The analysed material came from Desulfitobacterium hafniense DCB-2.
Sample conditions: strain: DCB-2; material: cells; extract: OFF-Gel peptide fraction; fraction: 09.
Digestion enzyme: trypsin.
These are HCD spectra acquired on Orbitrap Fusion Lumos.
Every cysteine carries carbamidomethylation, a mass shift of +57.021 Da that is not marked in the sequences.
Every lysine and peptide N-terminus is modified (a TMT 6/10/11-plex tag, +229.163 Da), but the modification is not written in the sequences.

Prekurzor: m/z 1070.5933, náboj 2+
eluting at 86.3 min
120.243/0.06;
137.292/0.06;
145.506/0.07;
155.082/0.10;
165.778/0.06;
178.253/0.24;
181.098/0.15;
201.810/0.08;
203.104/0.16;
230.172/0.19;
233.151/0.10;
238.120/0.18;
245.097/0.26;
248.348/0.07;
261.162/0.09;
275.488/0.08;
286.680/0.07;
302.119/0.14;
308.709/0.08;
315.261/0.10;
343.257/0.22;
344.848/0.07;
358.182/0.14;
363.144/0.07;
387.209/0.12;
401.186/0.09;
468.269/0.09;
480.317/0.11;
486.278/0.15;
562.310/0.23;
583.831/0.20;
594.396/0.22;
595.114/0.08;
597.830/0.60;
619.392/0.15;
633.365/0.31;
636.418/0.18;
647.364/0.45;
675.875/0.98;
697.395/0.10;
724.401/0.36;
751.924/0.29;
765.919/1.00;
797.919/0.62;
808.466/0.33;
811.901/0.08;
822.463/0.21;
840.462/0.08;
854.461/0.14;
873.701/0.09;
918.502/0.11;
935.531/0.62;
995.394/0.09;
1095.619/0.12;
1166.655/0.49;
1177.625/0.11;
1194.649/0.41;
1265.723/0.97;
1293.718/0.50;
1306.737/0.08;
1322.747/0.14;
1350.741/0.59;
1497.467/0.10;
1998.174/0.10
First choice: IHRPSDTSAVGPM(+15.99)LVTTL
Probability: 99%
Close rivals: none in contention
PTMs: oxidation on M13; Precursor error: +7.5 ppm; Matched intensity: 62%; From protein: Urocanate reductase (Dhaf_4309, B8FUP4); Protein's organism: Desulfitobacterium hafniense; Observed mass: 2139.172 Da; Residues whose order the peaks leave open: P4-D6, T7-A9, V15-T16, T17-L18
Fragment assignments: 155.082 (int(GP)); 203.104 (int(TT)); 230.172 (tag ion); 233.151 (y2); 245.097 (int(PM(+15.99))); 302.119 (int(GPM(+15.99))); 315.261 (a1); 343.257 (b1); 358.182 (int(PM(+15.99)L)); 401.186 (int(VGPM(+15.99))); 480.317 (b2); 597.830 (b9²⁺); 619.392 (b3-NH3); 636.418 (b3); 647.364 (b10²⁺); 675.875 (b11²⁺); 724.401 (b12²⁺); 797.919 (b13²⁺); 854.461 (b14²⁺); 918.502 (b6-NH3); 935.531 (b6); 1166.655 (a9); 1177.625 (b9-NH3); 1194.649 (b9); 1265.723 (a10); 1293.718 (b10); 1322.747 (a11); 1350.741 (b11)